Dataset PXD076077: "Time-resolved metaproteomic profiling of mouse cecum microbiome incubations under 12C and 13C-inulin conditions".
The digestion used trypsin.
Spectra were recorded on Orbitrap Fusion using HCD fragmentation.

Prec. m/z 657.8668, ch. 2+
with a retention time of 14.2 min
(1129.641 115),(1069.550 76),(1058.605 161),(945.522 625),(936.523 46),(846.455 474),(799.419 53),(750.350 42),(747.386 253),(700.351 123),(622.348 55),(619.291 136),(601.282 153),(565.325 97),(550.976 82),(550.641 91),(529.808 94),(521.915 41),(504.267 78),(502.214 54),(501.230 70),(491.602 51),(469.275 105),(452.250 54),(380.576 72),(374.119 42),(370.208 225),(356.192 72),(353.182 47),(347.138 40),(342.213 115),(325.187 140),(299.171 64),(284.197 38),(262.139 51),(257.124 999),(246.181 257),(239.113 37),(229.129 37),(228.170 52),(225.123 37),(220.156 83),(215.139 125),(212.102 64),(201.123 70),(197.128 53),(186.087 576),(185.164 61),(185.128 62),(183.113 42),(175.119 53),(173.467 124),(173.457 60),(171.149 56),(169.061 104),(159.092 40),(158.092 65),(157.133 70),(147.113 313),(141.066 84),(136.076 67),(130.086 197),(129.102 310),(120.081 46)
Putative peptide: ANAIVVKDEEVK 99%
PTMs: none
Monoisotopic mass: 1313.7191 Da
Precursor error: -0.0 ppm
Explained intensity: 75%
Bonds covered: 10 of 11
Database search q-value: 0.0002
Observed mass: 1313.719 Da
Ion assignments:
(1129.641 115) <y10>,(1069.550 76) <b10>,(1058.605 161) <y9>,(945.522 625) <y8>,(936.523 46) <none>,(846.455 474) <y7>,(799.419 53) <none>,(750.350 42) <none>,(747.386 253) <y6>,(700.351 123) <none>,(622.348 55) <y11(2+)>,(619.291 136) <y5>,(601.282 153) <y5-H2O>,(565.325 97) <y10(2+)>,(550.976 82) <none>,(550.641 91) <none>,(529.808 94) <y9(2+)>,(521.915 41) <none>,(504.267 78) <y4>,(502.214 54) <internal-KDEE>,(501.230 70) <none>,(491.602 51) <none>,(469.275 105) <b5>,(452.250 54) <b5-NH3>,(380.576 72) <none>,(374.119 42) <internal-DEE>,(370.208 225) <b4>,(356.192 72) <none>,(353.182 47) <b4-NH3>,(347.138 40) <none>,(342.213 115) <a4>,(325.187 140) <none>,(299.171 64) <internal-NAI>,(284.197 38) <internal-AIV>,(262.139 51) <none>,(257.124 999) <b3>,(246.181 257) <y2>,(239.113 37) <b3-H2O>,(229.129 37) <a3>,(228.170 52) <y2-H2O>,(225.123 37) <none>,(220.156 83) <none>,(215.139 125) <none>,(212.102 64) <none>,(201.123 70) <none>,(197.128 53) <none>,(186.087 576) <b2>,(185.164 61) <none>,(185.128 62) <internal-AI>,(183.113 42) <none>,(175.119 53) <none>,(173.467 124) <none>,(173.457 60) <none>,(171.149 56) <none>,(169.061 104) <b2-NH3>,(159.092 40) <none>,(158.092 65) <a2>,(157.133 70) <internal-AI-CO>,(147.113 313) <y1>,(141.066 84) <none>,(136.076 67) <none>,(130.086 197) <y1-NH3>,(129.102 310) <y1-H2O>,(120.081 46) <none>